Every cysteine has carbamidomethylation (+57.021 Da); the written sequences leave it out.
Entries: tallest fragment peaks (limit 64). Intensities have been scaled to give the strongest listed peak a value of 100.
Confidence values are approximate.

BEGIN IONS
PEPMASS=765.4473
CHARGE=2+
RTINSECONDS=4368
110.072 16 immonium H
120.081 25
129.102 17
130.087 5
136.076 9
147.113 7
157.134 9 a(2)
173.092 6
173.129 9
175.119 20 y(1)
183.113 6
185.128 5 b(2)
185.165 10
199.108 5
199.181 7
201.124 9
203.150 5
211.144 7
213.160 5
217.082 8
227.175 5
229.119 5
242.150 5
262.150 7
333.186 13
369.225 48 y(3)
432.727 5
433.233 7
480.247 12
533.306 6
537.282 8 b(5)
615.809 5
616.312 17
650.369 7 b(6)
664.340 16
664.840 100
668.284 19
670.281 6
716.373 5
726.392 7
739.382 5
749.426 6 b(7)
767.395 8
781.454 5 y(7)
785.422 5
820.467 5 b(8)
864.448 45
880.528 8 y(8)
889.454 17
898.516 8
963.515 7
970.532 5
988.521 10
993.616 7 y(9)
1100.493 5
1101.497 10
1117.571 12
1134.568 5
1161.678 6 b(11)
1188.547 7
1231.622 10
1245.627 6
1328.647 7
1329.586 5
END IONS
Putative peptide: LASQHLVAILDPPR, confident, 99%
PTMs: none
Chemical formula: C69H116N20O19
Cleavages seen: 7 of 13
Organism: Homo sapiens
Residues whose order the peaks leave open: L1-A2, S3-H5, I9-D11

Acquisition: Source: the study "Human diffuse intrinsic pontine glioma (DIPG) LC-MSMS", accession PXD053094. The sample was taken from Homo sapiens. Conditions of this sample: material: anti-Flag immunoprecipitate from whole-cell lysate; extract: Flag affinity pull-down, SDS-PAGE gel bands. The proteins underwent trypsin digestion. Mass spectrometer Q Exactive HF, fragmentation HCD.